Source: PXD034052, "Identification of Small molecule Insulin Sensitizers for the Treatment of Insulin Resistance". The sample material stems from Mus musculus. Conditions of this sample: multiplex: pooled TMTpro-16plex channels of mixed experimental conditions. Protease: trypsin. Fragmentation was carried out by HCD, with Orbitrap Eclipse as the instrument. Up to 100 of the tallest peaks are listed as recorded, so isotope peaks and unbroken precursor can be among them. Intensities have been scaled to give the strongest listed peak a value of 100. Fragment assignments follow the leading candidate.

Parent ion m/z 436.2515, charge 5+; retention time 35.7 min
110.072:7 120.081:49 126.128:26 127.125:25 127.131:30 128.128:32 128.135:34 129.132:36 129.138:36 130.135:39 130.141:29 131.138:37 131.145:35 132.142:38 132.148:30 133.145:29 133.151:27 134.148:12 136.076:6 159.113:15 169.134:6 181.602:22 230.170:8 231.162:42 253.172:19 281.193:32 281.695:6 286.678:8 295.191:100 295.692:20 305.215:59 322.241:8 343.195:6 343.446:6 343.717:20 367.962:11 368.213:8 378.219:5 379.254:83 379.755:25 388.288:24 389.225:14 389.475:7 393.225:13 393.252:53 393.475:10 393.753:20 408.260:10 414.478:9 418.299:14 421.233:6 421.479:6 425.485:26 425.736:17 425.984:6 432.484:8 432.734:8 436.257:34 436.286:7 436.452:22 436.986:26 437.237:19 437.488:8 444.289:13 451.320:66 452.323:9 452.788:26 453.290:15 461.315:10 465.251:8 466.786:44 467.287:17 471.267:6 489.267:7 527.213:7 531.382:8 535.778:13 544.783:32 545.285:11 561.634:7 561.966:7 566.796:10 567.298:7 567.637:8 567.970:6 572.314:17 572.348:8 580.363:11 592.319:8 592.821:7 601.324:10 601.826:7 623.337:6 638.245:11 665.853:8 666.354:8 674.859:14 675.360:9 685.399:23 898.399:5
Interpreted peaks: 295.191 is b2++ | 451.320 is y1+ | 305.215 is intact tag | 393.252 is b4++ | 120.081 is Imm-F | 466.786 is b5++ | 231.162 is b1++ | 130.135 is reporter ion | 132.142 is reporter ion | 131.138 is reporter ion | 129.132 is reporter ion | 129.138 is reporter ion | 131.145 is reporter ion | 128.135 is reporter ion | 128.128 is reporter ion | 127.131 is reporter ion | 132.148 is reporter ion | 133.145 is reporter ion | 130.141 is reporter ion | 133.151 is reporter ion | 126.128 is reporter ion | 127.125 is reporter ion | 295.692 is b2++ iso1 | 393.753 is b4++ iso1 | 343.717 is b3++ | 467.287 is b5++ iso1 | 134.148 is reporter ion | 566.796 is y7++ | 461.315 is b1+ | 452.323 is y1+ iso1 | 286.678 is b2-NH3++ | 572.348 is b2-NH3+ | 567.298 is y7++ iso1 | 623.337 is y8++
Ranked matches:
  (tmtpro)-RQPVFISQVVTEK(tmtpro) plus a calcium ion in place of two protons (+37.947 Da), site not determined: 90%
Species: Mus musculus | Neutral mass: 2176.221 Da